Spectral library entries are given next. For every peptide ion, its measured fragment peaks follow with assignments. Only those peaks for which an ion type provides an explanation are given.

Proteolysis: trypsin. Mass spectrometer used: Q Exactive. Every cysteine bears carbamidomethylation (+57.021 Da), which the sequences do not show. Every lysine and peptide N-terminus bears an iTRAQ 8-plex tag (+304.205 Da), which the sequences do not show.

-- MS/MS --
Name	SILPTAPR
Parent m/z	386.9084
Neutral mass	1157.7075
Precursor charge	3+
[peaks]
(112.087 102) = Imm-R-17
(158.092 115) = y1-17
(171.112 102) = int. PT-28
(175.119 434) = y1
(181.096 161) = int. PT-18
(199.107 77) = int. PT
(252.134 71) = int. PTA-18
(255.144 562) = y2-17
(270.143 54) = int. PTA
(271.157 161) = y5^2
(272.171 174) = y2
(305.208 116) = cleaved tag
(326.181 105) = y3-17
(343.206 157) = y3
(364.246 59) = a1
(392.240 999) = b1
(426.244 27) = y4-18
(444.255 440) = y4
(477.331 182) = a2
(487.314 246) = b2-18
(505.324 388) = b2
(523.299 128) = y5-18
(524.288 85) = y5-17
(541.307 863) = y5
(618.406 27) = b3
Assignment confidence: 99%

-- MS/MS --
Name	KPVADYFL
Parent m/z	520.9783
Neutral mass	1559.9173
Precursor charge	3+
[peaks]
(132.102 119) = y1
(136.075 999) = Imm-Y
(268.165 48) = int. PVA
(279.171 78) = y2
(305.208 85) = cleaved tag
(369.256 583) = b1^2
(383.191 143) = int. PVAD
(467.315 57) = b3^2
(502.833 57) = b4^2
(560.347 562) = b5^2
(641.878 22) = b6^2
(737.505 81) = b1
Assignment confidence: 95%

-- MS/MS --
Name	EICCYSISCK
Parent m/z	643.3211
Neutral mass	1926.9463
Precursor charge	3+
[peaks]
(133.043 552) = Imm-C(cam)
(136.076 908) = Imm-Y
(173.128 162) = int. SI-28
(201.123 75) = int. SI
(248.069 38) = int. SC
(305.210 152) = cleaved tag
(306.176 63) = y2^2
(321.069 42) = int. CC
(406.257 37) = a1
(434.252 999) = b1
(451.315 495) = y1
(519.341 79) = a2
(547.337 558) = b2
(611.344 243) = y2
(679.378 69) = a3
(698.376 646) = y3
(707.368 356) = b3
(811.469 129) = y4
(839.402 120) = a4
(867.399 292) = b4
(898.495 137) = y5
(1030.460 74) = b5
(1099.484 290) = b6-18
(1117.486 124) = b6
Assignment confidence: 99%

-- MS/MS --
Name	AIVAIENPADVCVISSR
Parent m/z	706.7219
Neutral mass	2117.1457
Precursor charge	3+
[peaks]
(102.055 142) = Imm-E
(141.102 113) = int. PA-28
(157.133 82) = int. AI-28
(158.093 26) = y1-17
(169.097 111) = int. PA
(175.118 132) = y1
(185.128 44) = int. AI
(213.160 22) = int. IV
(226.082 92) = int. EN-18
(232.110 70) = int. VC-28
(243.134 39) = int. IE
(244.091 34) = int. EN
(260.105 100) = int. VC
(262.151 30) = y2
(284.124 302) = int. PAD
(349.182 198) = y3
(357.176 26) = int. IEN
(359.174 26) = int. VCV
(376.245 547) = b1
(383.192 44) = int. PADV
(461.334 88) = a2
(462.267 137) = y4
(489.328 589) = b2
(552.278 74) = y10^2
(560.406 37) = a3
(561.333 103) = y5
(588.397 726) = b3
(659.433 999) = b4
(721.362 346) = y6
(772.524 278) = b5
(820.433 305) = y7
(901.559 221) = b6
(935.459 346) = y8
(1006.494 189) = y9
(1015.604 141) = b7
(1103.549 362) = y10
(1217.585 97) = y11
Assignment confidence: 99%

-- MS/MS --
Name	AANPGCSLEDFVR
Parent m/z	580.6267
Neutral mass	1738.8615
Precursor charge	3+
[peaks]
(112.087 65) = Imm-R-17
(127.086 78) = int. PG-28
(133.042 170) = Imm-C(cam)
(155.081 382) = int. PG
(158.091 70) = y1-17
(175.119 461) = y1
(274.185 60) = y2
(376.244 710) = b1
(421.257 334) = y3
(447.285 313) = b2
(536.279 196) = y4
(561.323 999) = b3
(665.326 319) = y5
(778.399 178) = y6
(865.444 340) = y7
(1025.457 244) = y8
(1082.466 155) = y9
Assignment confidence: 99%

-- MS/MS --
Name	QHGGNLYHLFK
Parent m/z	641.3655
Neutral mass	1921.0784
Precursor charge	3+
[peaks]
(110.071 999) = Imm-H
(136.075 140) = Imm-Y
(223.154 54) = int. HL-28
(251.149 38) = int. HL
(314.177 45) = b3^2
(342.689 37) = b4^2
(399.708 243) = b5^2
(433.268 51) = b1
(451.312 209) = y1
(456.251 177) = b6^2
(597.297 37) = b8-18^2
(598.382 162) = y2
(711.466 104) = y3
(848.533 40) = y4
(911.496 50) = b6
(1074.543 107) = b7
Assignment confidence: 99%